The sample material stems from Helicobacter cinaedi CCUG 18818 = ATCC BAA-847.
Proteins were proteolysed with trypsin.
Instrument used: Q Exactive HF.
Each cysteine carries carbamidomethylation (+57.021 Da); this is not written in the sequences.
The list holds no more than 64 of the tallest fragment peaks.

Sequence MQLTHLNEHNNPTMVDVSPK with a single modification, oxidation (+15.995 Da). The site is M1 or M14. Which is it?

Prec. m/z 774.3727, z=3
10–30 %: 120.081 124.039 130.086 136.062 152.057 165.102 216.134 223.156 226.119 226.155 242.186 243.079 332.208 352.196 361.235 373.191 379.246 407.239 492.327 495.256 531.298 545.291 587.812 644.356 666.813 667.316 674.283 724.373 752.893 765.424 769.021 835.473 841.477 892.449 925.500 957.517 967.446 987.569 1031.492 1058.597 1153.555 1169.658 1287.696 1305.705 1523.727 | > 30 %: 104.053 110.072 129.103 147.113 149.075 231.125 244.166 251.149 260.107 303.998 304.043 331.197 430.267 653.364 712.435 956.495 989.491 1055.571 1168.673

The site that agrees with b2 at 260.107, b3 at 373.191 and y9 at 989.491 is M14 and not M1. M14 carries the modification: MQLTHLNEHNNPTM(ox)VDVSPK.

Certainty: very strong, 99%
Fragment matches: y1 = 147.11, y2 = 244.17, y3 = 331.20, y4 = 430.27, y5 = 545.29, y6 = 644.36, y8 = 892.45, y9 = 989.49, y9²⁺ = 495.26, y18²⁺ = 1031.49, b2 = 260.11, b3 = 373.19, b6 = 724.37, b11²⁺ = 666.81, y1-H2O = 129.10, y1-NH3 = 130.09, y2-H2O = 226.16, y9-CH4SO = 925.50, b2-NH3 = 243.08, internal LTH = 352.20, imm. M = 104.05, imm. H = 110.07, b11²⁺+i = 667.32
Probably mixed in: LKHLVDEPQNLIK (2+), giving b2 = 242.19, b3 = 379.25, b4 = 492.33, y6 = 712.44, b7 = 835.47, y7 = 841.48, y9 = 1055.57